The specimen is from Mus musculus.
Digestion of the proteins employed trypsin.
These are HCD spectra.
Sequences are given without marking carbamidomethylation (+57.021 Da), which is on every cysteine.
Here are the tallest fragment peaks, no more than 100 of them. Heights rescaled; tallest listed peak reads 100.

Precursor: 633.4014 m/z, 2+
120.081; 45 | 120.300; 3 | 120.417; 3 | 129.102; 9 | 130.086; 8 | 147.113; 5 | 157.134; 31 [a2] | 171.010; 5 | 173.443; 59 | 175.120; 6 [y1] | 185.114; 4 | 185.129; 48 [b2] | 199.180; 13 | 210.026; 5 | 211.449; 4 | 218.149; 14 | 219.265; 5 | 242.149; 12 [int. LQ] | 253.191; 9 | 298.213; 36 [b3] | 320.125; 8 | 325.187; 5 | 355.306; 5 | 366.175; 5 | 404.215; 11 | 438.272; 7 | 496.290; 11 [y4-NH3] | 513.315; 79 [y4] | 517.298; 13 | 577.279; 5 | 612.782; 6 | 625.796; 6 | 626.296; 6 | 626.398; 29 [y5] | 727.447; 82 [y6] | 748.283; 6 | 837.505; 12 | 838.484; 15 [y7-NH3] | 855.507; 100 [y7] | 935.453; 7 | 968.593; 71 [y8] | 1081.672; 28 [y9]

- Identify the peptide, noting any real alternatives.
  AIILQTLPQLR
Est. probability: 0.99

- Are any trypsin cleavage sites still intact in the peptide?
  No.